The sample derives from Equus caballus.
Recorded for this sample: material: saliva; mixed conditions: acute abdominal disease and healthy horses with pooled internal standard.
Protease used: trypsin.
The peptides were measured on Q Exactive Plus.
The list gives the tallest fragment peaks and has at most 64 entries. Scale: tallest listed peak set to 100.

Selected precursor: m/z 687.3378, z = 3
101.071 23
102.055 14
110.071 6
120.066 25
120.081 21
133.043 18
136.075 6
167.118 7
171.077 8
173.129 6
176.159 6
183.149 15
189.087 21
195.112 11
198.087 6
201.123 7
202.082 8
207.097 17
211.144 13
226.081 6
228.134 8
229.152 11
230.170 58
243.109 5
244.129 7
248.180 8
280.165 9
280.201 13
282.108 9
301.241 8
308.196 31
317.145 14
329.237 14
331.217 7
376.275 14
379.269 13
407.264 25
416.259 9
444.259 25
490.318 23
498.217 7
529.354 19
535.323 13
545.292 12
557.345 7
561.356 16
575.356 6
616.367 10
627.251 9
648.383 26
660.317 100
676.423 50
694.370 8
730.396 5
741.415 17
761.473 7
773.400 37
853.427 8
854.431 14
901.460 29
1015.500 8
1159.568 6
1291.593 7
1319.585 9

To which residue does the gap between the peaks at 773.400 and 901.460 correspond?
Gap 128.060: glutamine (Q), residue mass 128.059.

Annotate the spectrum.
* 120.066 = y1
* 207.097 = y2
* 741.415 = y7
* 545.292 = b2
* 660.317 = b3
* 773.400 = b4
* 901.460 = b5
* 1015.500 = b6
* 1159.568 = b8
* 1319.585 = b9
* 102.055 = y1-H2O
* 189.087 = y2-H2O
* 317.145 = y3-H2O
* 1291.593 = a9
* 308.196 = internal PPL
* 407.264 = internal PPLV
* 535.323 = internal PPLVQ
* 101.071 = immonium Q
* 133.043 = immonium C(cam)
* 230.170 = whole tag

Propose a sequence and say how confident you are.
1. (+229.16)-WEDIQNSGC(+57.02)PPLVQST (99%)